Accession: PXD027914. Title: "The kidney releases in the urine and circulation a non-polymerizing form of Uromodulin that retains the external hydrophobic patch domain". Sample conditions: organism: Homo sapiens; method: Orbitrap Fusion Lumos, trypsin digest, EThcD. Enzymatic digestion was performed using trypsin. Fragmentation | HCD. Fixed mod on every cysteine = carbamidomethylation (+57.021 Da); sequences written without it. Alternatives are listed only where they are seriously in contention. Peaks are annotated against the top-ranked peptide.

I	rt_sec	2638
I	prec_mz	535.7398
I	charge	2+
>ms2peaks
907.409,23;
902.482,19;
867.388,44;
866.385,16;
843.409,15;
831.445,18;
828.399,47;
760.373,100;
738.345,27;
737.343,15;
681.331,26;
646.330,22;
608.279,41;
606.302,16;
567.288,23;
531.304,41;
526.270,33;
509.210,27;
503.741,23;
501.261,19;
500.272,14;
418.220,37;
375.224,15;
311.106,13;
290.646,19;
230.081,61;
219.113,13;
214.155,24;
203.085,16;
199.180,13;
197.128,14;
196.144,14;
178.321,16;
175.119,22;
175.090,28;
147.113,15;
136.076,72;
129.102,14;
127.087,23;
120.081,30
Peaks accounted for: 136.076: immonium Y; 175.119: y1; 311.106: b2; 418.220: y3; 503.741: precursor-CH4SO^2; 531.304: y4; 646.330: y5; 760.373: y6; 843.409: y7-CH4SO; 907.409: y7
Sequence: YM(+15.99)NDIGWR (0.99)
Modified residues: oxidation on M2
Molecular formula: C47H67N13O14S
Error: -0.1 ppm
Intensity explained: 34%
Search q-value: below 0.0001
Stretches of unproven order: G6-W7